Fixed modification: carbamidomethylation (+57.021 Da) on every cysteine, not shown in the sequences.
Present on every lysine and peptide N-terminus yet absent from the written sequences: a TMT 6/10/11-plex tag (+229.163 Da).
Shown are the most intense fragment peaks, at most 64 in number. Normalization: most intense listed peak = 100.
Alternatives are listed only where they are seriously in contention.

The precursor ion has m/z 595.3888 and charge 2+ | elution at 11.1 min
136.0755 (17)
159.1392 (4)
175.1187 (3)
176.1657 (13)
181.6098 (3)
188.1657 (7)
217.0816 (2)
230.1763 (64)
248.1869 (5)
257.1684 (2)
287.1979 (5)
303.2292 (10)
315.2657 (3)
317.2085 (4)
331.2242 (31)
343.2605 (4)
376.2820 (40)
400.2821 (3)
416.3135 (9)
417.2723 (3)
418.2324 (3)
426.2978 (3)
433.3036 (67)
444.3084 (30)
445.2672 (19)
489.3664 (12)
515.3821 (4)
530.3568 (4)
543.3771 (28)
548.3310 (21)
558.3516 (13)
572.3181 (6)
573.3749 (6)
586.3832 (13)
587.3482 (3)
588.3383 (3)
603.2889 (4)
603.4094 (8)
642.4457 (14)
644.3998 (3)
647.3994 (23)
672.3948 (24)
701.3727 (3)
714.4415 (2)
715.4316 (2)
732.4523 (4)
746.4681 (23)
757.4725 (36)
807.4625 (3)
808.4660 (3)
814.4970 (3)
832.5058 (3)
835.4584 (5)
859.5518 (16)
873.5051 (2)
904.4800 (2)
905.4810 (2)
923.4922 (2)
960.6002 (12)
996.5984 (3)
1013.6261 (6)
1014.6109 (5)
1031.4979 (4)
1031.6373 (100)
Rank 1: TIVVDGK
Reliability: 0.99
Elemental formula: C48[13C]8H98N10[15N]2O15 | Error: +12.3 ppm | Intensity explained: 47% | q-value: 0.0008 | Termini: one end was not made by the enzyme | Order taken from the database: none
Assigned peaks: 376.2820 y(1)+, 433.3036 y(2)+, 548.3310 y(3)+, 647.3994 y(4)+, 746.4681 y(5)+, 859.5518 y(6)+, 331.2242 b(1)+, 444.3084 b(2)+, 543.3771 b(3)+, 642.4457 b(4)+, 757.4725 b(5)+, 814.4970 b(6)+, 426.2978 b(2)-H2O+, 303.2292 a(1)+, 416.3135 a(2)+, 515.3821 a(3)+, 586.3832 precursor-H2O++

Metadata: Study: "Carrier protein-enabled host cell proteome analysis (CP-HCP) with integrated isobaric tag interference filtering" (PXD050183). The sample was taken from Escherichia coli. Sample conditions: strain: DH5-alpha; material: cell lysate digest; medium: LB broth. Proteins were cut into peptides with trypsin. Fragmentation: HCD; instrument: Orbitrap Fusion.